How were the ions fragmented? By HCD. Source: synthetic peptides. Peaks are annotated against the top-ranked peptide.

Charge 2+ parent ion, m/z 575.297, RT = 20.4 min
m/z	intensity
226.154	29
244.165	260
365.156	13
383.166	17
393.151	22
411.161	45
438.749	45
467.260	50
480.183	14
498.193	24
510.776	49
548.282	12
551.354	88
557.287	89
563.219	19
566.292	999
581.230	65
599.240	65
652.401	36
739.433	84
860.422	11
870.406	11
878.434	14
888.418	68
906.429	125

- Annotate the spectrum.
  - 244.165: y2 +PK
- 551.354: y5 +PPL
- 652.401: y6 +T
- 739.433: y7 +S
- 438.749: y8²⁺ +H
- 467.260: y9²⁺ +G
- 510.776: y10²⁺ +S
- 411.161: b4
- 498.193: b5 +S
- 599.240: b6 +T
- 906.429: b9 +PPL
- 226.154: y2-H2O
- 393.151: b4-H2O
- 480.183: b5-H2O
- 581.230: b6-H2O
- 888.418: b9-H2O
- 383.166: a4
- 878.434: a9
- 566.292: parent-H2O²⁺

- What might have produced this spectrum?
  ESGHSTPPLPK (secure, 99%)

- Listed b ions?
  b4, b5, b6 and b9.